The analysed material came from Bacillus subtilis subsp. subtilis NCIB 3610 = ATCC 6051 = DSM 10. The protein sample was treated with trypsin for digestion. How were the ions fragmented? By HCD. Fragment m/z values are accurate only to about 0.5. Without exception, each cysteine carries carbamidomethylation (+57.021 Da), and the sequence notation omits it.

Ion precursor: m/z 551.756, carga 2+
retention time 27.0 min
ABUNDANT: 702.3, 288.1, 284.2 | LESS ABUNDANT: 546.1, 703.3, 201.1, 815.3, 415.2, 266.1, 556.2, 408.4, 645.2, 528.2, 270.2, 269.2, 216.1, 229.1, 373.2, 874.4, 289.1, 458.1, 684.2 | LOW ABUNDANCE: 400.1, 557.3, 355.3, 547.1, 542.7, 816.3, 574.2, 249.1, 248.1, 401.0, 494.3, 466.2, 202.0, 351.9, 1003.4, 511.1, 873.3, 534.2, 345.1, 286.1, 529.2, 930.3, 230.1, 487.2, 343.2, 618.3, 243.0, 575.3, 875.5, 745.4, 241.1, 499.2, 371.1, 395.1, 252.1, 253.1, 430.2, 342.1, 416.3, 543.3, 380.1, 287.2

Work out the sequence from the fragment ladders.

The precursor sits at m/z 551.756 with charge 2+, so the neutral mass is 1101.497 Da.

From a start of water plus a proton (19.018), the y ions read from the C-terminal end:
y2 284.2: +265.2 = a gap (could be H + K/Q, in either order)
y3 415.2: +131.0 = M
y4 546.1: +130.9 = M
y5 645.2: +99.1 = V
y6 702.3: +57.1 = G
y7 815.3: +113.0 = L/I
y8 930.3: +115.0 = D
From the final y ion to the whole peptide (MH+): 172.2 = a gap (could be A + T, or D + G, in either order)

The b ladder begins at 1.007 (a proton) and is read from the N-terminus:
b 288.1: +287.1 = a gap (could be M + R, or T + W, in either order)
b 458.1: +170.0 = a gap (could be A + V, or G + L/I, in either order)

Combined: {172.2}DLGVMM{265.2}. These steps give only the mass of each gap. Leu and Ile weigh the same, so both are written L.

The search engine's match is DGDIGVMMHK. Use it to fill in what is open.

DG weighs 172.048, for the gap of 172.2.
HK weighs 265.154, for the gap of 265.2.
Whole peptide: calculated 1101.495 Da, measured 1101.497.

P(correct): 99%
What each peak is:
284.2 y2
415.2 y3
546.1 y4
645.2 y5
702.3 y6
815.3 y7
408.4 y7(2+)
930.3 y8
288.1 b3
458.1 b5
266.1 y2-18
528.2 y4-18
270.2 b3-18
373.2 a4
430.2 a5
416.3 y3 13C
547.1 y4 13C
703.3 y6 13C
816.3 y7 13C